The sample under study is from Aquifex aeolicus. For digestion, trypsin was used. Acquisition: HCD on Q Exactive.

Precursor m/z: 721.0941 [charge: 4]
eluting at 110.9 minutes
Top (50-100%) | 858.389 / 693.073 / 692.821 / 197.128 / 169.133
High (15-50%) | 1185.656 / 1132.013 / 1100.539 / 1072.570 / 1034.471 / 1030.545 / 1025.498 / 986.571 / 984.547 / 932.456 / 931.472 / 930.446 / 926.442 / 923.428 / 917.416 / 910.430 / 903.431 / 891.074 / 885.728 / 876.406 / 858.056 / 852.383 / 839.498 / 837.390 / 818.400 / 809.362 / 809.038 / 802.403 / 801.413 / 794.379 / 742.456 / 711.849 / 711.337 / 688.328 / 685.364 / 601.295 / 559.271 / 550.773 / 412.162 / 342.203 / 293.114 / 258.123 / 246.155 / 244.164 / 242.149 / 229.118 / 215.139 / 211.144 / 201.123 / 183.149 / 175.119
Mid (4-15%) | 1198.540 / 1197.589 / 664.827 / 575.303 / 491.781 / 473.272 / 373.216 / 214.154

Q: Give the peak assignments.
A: 175.12 [y(1)], 246.16 [y(2)], 601.30 [y(5)], 688.33 [y(6)], 801.41 [y(7)], 930.45 [y(8)], 926.44 [y(16)^2+], 1034.47 [y(18)^2+], 809.04 [y(21)^3+], 858.06 [y(22)^3+], 891.07 [y(23)^3+], 923.43 [y(24)^3+], 692.82 [y(24)^4+], 211.14 [b(2)], 559.27 [b(10)^2+], 917.42 [y(16)-H2O^2+], 1132.01 [b(20)-H2O^2+], 183.15 [a(2)], 693.07 [y(24)^4+ iso1], 858.39 [y(22)^3+ iso1]

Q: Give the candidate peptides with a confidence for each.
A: IPVFYGHSESISM(+15.99)ETEKEISPEEAR, near certain, 99%